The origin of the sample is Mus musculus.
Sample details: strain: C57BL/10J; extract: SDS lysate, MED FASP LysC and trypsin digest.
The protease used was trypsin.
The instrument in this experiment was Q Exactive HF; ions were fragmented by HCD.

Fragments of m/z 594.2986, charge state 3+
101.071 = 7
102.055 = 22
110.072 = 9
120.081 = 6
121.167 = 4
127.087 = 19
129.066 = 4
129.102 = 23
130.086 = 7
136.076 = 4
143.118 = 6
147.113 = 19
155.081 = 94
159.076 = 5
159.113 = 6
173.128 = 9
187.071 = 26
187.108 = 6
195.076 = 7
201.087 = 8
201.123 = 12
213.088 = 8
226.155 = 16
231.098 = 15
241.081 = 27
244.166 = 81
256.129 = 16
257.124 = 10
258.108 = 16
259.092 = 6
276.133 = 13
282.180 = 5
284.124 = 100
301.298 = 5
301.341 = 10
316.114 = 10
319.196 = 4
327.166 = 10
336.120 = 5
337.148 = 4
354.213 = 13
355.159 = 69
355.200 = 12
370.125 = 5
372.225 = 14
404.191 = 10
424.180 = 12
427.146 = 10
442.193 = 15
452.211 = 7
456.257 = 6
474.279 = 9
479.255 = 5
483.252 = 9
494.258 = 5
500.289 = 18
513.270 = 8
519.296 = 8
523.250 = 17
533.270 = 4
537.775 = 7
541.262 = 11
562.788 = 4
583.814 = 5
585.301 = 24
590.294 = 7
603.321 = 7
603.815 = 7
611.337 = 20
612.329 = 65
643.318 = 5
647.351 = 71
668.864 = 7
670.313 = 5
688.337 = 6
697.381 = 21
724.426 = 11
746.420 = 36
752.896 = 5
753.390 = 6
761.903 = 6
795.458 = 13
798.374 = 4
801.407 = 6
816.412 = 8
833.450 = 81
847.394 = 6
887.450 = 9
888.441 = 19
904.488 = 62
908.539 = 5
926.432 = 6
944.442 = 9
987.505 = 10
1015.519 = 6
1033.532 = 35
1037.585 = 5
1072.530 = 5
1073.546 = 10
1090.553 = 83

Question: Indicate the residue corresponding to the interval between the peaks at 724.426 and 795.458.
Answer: The separation is 71.032, consistent with alanine (A) at residue mass 71.037.

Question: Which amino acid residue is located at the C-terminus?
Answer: It is lysine (K).

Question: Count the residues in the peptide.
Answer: The peptide is 16 residues long.

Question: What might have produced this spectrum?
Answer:
  EEEGIGEELAIHNRGK [confident, 99%]

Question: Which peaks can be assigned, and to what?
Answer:
a1	102.06
immonium H	110.07
y1-H2O	129.10
y1-NH3	130.09
y1	147.11
y2-NH3	187.11
a2	231.10
b2-H2O	241.08
b2	259.09
b3-H2O	370.13
b4-H2O	427.15
y4	474.28
y9++	519.30
y10++	583.81
y11-H2O++	603.32
y11-NH3++	603.82
y5	611.34
y11++	612.33
y12++	668.86
y13++	697.38
y6	724.43
y14-H2O++	752.90
y14-NH3++	753.39
y14++	761.90
y7	795.46
y8	908.54
y9	1037.59

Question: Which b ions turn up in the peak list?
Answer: b2.